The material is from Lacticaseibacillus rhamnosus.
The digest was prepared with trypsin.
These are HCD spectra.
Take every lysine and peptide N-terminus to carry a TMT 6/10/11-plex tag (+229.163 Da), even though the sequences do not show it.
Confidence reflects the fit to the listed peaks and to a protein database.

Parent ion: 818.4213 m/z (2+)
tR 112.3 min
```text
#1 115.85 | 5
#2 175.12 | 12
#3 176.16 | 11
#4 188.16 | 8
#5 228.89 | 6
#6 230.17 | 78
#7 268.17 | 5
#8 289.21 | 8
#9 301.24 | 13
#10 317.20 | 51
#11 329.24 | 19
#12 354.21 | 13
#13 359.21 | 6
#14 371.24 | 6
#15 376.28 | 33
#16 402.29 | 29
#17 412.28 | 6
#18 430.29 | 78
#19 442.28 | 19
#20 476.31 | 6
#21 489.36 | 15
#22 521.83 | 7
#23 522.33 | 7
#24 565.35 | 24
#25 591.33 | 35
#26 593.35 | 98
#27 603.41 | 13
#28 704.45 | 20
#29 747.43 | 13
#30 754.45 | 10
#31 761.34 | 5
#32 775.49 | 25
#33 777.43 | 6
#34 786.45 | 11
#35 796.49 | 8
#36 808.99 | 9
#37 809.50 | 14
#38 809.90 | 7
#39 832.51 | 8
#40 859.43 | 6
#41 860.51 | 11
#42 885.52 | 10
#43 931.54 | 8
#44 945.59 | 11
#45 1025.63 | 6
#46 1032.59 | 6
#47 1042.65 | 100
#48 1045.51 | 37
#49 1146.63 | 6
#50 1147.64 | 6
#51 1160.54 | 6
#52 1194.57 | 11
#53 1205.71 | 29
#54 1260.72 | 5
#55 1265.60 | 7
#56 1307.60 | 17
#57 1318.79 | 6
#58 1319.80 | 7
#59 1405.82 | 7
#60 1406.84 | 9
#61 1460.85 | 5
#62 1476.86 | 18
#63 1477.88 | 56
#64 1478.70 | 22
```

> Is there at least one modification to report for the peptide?
No reportable modification.

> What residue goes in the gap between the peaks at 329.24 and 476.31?
Difference 147.07, in line with phenylalanine (F) (residue mass 147.07).

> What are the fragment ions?
230.17 = tag ion, 1045.51 = y9, 591.33 = b3, 442.28 = y4, 329.24 = b1, 1307.60 = y11, 301.24 = a1, 354.21 = y3-NH3, 175.12 = y1, 1194.57 = b8, 809.90 = prec-NH3^2, 1265.60 = b9, 476.31 = b2, 371.24 = y3, 1160.54 = y10, 859.43 = y8

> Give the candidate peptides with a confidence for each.
VFDWSNSEAPVR
Estimated confidence: high
Looks chimeric with: SIYPGIATNLK (2+), giving 376.28 = y1, 430.29 = b2, 489.36 = y2, 593.35 = b3, 603.41 = y3, 704.45 = y4, 747.43 = b5, 775.49 = y5, 860.51 = b6, 931.54 = b7, 945.59 = y7, 1032.59 = b8, 1042.65 = y8, 1146.63 = b9, 1205.71 = y9, 1318.79 = y10